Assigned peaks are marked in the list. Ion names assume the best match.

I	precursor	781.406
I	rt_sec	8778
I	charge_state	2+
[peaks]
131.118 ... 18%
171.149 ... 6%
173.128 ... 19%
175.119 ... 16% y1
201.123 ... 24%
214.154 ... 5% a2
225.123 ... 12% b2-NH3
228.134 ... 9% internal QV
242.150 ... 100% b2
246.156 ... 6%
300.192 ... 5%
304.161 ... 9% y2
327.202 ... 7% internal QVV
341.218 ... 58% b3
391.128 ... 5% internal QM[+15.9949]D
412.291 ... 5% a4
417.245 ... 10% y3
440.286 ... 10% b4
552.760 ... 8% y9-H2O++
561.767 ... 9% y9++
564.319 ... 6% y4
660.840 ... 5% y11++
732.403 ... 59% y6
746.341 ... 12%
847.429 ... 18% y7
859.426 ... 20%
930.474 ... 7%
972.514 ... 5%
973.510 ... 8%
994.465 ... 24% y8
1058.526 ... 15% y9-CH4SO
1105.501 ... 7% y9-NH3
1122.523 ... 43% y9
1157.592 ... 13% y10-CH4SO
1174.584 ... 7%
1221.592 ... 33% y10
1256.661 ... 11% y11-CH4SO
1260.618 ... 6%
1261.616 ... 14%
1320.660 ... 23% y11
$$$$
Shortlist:
1. LQVVQM[+15.9949]DPAFLER (very strong, 99%)
Modified residues: oxidation on M6
Elemental formula: C69H112N18O21S
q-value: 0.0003
Measured neutral mass: 1560.797 Da
Residues whose order the peaks leave open: L1-Q2, P8-A9

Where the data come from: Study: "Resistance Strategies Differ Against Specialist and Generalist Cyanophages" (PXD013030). Sample conditions: organism: Synechococcus; treatment: cyanophage infection. Protease for the digest: trypsin. Instrument used: Q Exactive. Fragmentation used: HCD.